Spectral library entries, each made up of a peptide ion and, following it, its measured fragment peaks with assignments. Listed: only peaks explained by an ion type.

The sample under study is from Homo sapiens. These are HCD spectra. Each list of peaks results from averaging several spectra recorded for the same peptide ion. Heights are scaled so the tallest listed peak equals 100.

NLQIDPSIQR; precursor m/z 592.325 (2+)
600.345   100.0 <y5>
200.139   37.9 <a2>
356.192   15.1 <b3>
715.372   13.3 <y6>
828.456   12.4 <y7>
956.515   12.1 <y8>
228.134   10.6 <b2>
175.119   8.2 <y1>
339.166   6.9 <b3-NH3>
242.150   5.6 <int(LQ)>
583.322   4.9 <precursor-H2O^2+>
469.756   4.8 <y8-H2O^2+>
939.492   4.4 <y8-NH3>
303.177   4.0 <y2>
214.155   3.9 <int(LQ-CO)>
300.677   3.7 <y5^2+>
503.293   2.9 <y4>
286.151   2.7 <y2-NH3>
582.335   2.4 <y5-H2O>
338.181   1.9 <b3-H2O>
211.107   1.4 <b2-NH3>
416.261   1.4 <y3>
185.091   1.3 <int(PS)>
Assignment confidence: very high, 99%